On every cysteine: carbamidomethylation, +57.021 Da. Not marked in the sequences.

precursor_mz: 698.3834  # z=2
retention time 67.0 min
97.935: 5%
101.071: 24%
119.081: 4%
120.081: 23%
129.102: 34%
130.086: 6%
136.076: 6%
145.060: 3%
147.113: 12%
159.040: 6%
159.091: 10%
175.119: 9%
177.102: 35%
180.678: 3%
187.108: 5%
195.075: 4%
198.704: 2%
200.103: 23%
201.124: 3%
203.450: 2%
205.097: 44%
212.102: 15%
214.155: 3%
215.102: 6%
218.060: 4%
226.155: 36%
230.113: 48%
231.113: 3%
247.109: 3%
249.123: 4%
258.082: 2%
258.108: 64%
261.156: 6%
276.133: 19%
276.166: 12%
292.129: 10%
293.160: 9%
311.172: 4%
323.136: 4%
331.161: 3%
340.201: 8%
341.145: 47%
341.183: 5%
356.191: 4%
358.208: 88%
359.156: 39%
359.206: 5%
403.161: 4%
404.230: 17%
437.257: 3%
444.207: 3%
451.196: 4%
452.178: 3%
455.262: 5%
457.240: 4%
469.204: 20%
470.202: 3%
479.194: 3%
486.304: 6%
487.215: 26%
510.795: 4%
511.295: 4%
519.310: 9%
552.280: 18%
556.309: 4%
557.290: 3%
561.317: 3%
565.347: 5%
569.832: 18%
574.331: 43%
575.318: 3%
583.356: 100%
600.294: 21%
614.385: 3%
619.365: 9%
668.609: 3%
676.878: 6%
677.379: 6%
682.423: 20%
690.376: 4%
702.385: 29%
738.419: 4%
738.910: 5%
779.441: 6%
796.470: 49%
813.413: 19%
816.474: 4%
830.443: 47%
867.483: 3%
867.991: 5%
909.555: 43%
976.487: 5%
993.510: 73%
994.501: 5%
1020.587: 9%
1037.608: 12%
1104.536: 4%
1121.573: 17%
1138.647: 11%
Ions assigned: 101.071: imm(Q); 129.102: y1-H2O; 130.086: y1-NH3; 147.113: y1; 159.040: b1; 201.124: VT internal; 212.102: PN internal; 226.155: PK internal; 230.113: a2; 258.108: b2; 261.156: y2; 311.172: NVP internal; 331.161: a3; 341.145: b3-H2O; 341.183: y3-NH3; 356.191: QLN internal; 358.208: y3; 359.156: b3; 455.262: QLNV internal; 457.240: TQLN internal; 469.204: b4-H2O; 486.304: y4; 487.215: b4; 510.795: y9-NH3 2+; 511.295: y9-NH3 2+ isotope; 519.310: y9 2+; 561.317: y10-NH3 2+; 569.832: y10 2+; 583.356: y5; 600.294: b5; 619.365: y11 2+; 682.423: y6; 779.441: y7-NH3; 796.470: y7; 813.413: b7; 909.555: y8; 1020.587: y9-NH3; 1037.608: y9; 1138.647: y10
Suggested sequence: [Carbamyl]-DVTQLNVPKPNK
Reliability: fairly confident, 90%
Modified residues: carbamylation on the N-terminus
Chemical formula: C60H102N18O20
Monoisotopic mass: 1394.7518 Da
Matched intensity: 58%
Cleavages seen: 11 of 11
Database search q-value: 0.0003
Protein: Uncharacterized protein (NEMVEDRAFT_v1g236715, A7RX67)
Protein's organism: Nematostella vectensis
Order not fixed by the main ion series: none

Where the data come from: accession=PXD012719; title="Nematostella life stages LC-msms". The sample was sourced from Nematostella vectensis. Digested with trypsin. Precursors were fragmented using HCD; instrument: Q Exactive.